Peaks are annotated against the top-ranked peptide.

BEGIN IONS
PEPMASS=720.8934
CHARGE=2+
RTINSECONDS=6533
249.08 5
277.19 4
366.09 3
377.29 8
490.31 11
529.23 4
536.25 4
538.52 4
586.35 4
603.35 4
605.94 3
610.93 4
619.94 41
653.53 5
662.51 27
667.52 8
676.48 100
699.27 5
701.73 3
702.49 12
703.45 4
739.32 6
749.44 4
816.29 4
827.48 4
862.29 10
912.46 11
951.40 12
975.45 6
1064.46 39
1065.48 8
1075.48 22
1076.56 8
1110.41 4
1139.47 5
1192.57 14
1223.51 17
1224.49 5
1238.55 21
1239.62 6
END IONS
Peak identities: 249.08 b2, 366.09 y3, 377.29 b3, 490.31 b4, 529.23 y4, 619.94 b10²⁺, 676.48 b11²⁺, 702.49 b6, 703.45 b6 iso1, 739.32 y6, 912.46 b8, 951.40 y8, 1064.46 y9, 1065.48 y9 iso1, 1075.48 b9, 1076.56 b9 iso1, 1192.57 y10, 1238.55 b10, 1239.62 b10 iso1
Likeliest peptide: TFKLPDPIYYIA (confidence 0.99)
PTMs: none | Monoisotopic mass: 1439.7701 Da | Share of listed intensity explained: 71% | Backbone bonds with an ion: 8 of 11

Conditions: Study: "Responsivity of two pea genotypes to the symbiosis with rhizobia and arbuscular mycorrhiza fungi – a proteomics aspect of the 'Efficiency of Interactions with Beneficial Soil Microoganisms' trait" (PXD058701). The specimen is from Lathyrus oleraceus. Roots ground frozen, phenol extraction with methanol/ammonium acetate precipitation, TCEP/iodoacetamide, trypsin digestion, C18 stage-tip cleanup; label-free nanoLC (PepMap C18) DDA on LTQ-Orbitrap XL. Experimental condition: strain: k-3358 (low responsive); material: root; treatment: non-inoculated control; time: 4 weeks growth; medium: non-sterile soil. Proteins were digested with trypsin. Precursors were fragmented using CID. Fragment m/z values are accurate only to about 0.5.